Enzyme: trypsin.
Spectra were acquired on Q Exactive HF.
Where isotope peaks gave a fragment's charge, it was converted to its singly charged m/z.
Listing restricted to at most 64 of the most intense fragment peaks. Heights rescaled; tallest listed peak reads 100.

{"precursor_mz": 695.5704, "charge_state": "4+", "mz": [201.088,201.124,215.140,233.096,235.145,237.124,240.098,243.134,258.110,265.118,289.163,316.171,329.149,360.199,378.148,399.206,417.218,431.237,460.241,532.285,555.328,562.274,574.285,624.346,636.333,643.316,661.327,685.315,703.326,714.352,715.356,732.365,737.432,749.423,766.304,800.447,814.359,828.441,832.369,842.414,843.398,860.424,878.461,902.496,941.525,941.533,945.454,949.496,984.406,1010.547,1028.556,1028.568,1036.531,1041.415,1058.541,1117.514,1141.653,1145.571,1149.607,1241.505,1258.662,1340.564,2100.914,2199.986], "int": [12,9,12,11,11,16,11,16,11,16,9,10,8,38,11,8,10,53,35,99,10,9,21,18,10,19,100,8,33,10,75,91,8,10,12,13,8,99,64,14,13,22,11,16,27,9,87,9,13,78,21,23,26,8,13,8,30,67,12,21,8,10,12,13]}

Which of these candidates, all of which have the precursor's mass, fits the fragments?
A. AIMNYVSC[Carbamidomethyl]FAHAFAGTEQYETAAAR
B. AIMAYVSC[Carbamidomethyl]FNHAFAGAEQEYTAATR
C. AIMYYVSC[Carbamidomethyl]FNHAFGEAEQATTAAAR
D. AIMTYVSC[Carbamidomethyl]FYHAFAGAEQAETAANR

Best fit: D

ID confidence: very strong
Peaks accounted for: y(6) (661.327); y(5) (532.285); y(7) (732.365); y(4) (431.237); y(3) (360.199); y(8) (860.424); y(6)-H2O (643.316); y(8)-H2O (842.414); y(8)-NH3 (843.398); y(20) (2199.986); y(19) (2100.914); internal GAE (258.110); internal GAE-H2O (240.098); b(3) (316.171); b(4) (417.218); y(7)-H2O (714.352); y(2) (289.163); b(5)-H2O (562.274); b(4)-H2O (399.206); internal AEQ (329.149)